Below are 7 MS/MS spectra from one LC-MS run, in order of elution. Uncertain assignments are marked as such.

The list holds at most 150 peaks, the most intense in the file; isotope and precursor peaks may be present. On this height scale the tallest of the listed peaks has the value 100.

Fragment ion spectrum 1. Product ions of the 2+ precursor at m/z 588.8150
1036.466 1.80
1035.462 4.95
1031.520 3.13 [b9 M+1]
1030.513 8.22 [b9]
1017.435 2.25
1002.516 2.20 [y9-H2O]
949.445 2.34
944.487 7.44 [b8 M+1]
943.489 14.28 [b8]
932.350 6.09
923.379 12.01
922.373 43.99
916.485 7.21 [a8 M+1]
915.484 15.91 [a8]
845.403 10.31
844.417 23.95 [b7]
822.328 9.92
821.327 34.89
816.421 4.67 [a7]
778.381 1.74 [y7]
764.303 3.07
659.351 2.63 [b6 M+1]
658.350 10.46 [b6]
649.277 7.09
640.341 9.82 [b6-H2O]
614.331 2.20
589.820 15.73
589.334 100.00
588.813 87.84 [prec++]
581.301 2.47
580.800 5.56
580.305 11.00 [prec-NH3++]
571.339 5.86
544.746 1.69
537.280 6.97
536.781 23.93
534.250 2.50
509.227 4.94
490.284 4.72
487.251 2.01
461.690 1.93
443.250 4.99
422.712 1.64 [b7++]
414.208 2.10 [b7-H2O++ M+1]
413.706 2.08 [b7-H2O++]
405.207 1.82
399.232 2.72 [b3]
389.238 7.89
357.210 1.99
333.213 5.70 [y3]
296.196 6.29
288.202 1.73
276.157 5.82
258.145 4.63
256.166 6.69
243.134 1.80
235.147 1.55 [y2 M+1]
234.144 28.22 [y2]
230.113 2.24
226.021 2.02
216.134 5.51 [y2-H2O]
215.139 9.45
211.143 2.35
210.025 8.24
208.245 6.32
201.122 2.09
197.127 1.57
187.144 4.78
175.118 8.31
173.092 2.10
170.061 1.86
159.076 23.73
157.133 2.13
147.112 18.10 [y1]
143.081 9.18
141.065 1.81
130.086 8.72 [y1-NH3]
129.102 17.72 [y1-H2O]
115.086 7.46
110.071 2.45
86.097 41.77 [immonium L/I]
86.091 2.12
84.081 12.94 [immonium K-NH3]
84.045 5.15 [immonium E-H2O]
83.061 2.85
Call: RLEGTTE(cam)VSK (prob. 70%); or another sequence or form (prob. 30%)

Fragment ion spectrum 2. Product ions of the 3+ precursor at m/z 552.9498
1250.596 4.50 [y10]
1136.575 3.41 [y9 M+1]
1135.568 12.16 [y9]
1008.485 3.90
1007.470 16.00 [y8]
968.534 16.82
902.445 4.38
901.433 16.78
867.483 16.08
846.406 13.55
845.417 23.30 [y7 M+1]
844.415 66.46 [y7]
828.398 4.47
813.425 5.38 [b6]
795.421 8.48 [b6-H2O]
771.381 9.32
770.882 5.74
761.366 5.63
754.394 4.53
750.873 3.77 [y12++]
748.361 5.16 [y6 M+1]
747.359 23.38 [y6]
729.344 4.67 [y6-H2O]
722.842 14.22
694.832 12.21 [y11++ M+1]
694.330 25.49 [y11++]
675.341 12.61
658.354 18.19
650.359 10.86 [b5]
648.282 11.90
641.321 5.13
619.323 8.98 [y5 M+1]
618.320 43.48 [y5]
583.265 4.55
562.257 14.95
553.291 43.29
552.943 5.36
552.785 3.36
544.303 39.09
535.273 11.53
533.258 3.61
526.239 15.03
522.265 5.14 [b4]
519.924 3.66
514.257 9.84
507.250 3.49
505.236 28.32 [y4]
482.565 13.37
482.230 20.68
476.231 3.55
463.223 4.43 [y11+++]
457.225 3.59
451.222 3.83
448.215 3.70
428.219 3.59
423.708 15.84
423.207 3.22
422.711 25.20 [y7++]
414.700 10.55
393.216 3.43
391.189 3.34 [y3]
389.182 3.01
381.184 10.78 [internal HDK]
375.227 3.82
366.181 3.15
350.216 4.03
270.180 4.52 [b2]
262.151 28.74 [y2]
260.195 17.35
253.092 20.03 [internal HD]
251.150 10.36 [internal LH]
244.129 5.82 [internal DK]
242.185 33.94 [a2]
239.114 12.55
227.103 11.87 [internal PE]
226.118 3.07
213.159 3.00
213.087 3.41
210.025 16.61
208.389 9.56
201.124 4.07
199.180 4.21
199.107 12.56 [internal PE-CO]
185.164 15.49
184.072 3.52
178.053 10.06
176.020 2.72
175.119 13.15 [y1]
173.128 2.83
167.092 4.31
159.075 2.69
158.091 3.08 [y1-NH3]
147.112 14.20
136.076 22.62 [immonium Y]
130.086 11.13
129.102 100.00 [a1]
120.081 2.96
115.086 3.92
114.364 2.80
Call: (cam)-VLHDKYPELNESR (prob. 75%); or VLH(cam)DKYPELNESR (prob. 5%); or another sequence or form (prob. 20%)
The doubt is over which residue is modified.
From protein: Elongation factor Tu (tuf, A0A9R0NR97)

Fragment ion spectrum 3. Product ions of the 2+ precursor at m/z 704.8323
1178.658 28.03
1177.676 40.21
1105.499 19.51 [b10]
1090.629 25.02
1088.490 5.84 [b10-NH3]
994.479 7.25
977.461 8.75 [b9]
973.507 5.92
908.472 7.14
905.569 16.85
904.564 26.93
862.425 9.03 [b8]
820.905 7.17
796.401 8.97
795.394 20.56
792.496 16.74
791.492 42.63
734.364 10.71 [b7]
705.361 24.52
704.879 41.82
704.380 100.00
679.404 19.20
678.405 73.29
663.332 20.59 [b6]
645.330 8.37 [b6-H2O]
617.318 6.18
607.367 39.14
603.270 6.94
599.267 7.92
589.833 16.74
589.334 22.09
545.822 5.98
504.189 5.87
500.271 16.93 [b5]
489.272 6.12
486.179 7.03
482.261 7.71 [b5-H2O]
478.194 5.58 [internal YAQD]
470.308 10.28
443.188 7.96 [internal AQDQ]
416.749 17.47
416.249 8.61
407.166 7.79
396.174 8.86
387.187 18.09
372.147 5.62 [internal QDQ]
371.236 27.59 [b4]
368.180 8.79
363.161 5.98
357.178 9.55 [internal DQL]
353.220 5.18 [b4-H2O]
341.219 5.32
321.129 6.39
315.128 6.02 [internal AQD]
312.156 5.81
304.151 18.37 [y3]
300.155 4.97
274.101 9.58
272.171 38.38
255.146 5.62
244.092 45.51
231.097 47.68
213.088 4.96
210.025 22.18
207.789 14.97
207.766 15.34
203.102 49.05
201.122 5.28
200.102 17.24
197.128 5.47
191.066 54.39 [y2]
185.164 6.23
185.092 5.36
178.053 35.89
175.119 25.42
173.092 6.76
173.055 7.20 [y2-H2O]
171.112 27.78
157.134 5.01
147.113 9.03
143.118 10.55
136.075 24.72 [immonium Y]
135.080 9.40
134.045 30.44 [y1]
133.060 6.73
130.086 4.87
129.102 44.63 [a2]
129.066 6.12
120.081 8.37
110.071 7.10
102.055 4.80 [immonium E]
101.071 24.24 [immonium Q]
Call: VGITEYAQDQLGD (prob. 99%)
Modified residues: none
Backbone bonds with an ion: 9 of 12
From protein: Glycine cleavage system H protein (gcvH, A0A9R0UAE3)

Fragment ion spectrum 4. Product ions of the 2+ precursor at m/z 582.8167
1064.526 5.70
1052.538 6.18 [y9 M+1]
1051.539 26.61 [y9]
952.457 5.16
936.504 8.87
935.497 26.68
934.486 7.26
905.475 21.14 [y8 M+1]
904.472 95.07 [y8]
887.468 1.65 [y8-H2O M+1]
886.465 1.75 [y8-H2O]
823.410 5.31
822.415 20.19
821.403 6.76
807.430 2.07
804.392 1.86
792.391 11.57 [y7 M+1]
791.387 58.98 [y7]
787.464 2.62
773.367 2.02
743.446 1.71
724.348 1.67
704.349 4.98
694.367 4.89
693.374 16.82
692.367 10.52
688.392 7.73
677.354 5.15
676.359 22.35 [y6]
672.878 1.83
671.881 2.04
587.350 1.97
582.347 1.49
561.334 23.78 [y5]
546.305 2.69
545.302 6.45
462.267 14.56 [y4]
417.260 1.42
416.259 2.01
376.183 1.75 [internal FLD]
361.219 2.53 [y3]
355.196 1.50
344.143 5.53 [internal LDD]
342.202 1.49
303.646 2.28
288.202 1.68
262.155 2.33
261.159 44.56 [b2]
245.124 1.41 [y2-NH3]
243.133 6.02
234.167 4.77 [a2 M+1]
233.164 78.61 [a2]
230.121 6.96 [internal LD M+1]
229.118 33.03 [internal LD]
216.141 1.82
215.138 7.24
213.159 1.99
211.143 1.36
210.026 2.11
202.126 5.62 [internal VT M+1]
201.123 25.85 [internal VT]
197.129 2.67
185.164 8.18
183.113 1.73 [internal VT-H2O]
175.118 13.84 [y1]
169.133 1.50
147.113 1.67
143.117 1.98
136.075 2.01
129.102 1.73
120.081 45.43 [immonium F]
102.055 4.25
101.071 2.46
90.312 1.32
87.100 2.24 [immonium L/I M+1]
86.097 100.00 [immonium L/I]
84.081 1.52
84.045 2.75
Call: IFLDDVTVSR (prob. 99%)
Modified residues: none
Backbone bonds with an ion: 8 of 9
From protein: FHA domain-containing protein (RAM_25405, A0A9R0UA78)

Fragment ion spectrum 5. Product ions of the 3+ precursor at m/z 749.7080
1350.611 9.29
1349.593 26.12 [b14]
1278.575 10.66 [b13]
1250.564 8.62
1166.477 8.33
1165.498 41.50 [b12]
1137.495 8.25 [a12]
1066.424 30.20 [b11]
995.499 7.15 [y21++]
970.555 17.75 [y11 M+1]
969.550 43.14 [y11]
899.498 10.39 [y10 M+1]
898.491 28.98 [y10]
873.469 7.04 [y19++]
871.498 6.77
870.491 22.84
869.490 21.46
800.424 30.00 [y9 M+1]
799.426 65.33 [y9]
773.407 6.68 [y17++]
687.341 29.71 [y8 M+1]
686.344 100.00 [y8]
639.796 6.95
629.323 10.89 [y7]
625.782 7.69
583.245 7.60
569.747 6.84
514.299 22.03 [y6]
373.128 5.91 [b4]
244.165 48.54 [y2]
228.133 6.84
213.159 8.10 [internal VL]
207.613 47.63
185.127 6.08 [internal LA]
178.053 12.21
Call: AGEDETVEVGGVLAVIGDAGAAPK and a sodium ion in place of a proton (+21.982 Da), position not fixed by the fragments (prob. 90%)
From protein: Dihydrolipoamide acetyltransferase component of pyruvate dehydrogenase complex (RAM_11045, A0A9R0NU52)

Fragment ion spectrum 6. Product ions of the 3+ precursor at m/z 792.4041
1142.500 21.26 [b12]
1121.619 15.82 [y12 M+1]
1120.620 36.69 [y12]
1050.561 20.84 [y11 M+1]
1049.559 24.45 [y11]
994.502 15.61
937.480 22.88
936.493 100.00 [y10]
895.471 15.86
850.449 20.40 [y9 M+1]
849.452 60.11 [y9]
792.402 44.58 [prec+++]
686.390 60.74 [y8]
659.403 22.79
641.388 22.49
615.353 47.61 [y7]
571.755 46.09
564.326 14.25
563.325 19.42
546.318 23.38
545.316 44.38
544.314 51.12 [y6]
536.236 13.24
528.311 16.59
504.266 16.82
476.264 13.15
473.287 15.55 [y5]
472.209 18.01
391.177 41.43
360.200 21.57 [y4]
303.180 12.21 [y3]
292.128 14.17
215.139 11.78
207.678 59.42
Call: AVEQDASGNAQALALSYAAAIGGAR (prob. 90%)
Modified residues: none
Backbone bonds with an ion: 11 of 24
From protein: Ketol-acid reductoisomerase (NADP(+)) (ilvC, A0A9R0NT84)

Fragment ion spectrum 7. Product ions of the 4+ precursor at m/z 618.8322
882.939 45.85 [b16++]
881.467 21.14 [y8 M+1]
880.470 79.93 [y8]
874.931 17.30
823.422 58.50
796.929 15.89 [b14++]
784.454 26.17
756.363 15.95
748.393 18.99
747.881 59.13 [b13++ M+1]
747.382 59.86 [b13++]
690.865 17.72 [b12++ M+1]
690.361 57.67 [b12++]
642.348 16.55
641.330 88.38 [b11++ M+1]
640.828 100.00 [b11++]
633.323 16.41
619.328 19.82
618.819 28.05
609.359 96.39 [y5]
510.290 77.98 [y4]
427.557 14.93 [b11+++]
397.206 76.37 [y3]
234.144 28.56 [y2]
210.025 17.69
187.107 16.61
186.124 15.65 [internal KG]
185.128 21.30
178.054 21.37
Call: (cam)-IDDKGNRVPLDVNVGDVVIYSK (prob. 10%); or ID(cam)DKGNRVPLDVNVGDVVIYSK (prob. 10%); or IDD(cam)KGNRVPLDVNVGDVVIYSK (prob. 10%); or IDDKGNRVPLD(cam)VNVGDVVIYSK (prob. 5%); or another sequence or form (prob. 65%)
The doubt is over which residue is modified.

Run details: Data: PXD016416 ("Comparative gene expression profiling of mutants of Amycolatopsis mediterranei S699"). The sample comes from Amycolatopsis mediterranei S699. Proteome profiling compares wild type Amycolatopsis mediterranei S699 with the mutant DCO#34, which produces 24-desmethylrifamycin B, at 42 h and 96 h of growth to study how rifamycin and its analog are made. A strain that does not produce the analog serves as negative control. The sample: material: cells. The proteins were cleaved with trypsin. Measured on Q Exactive.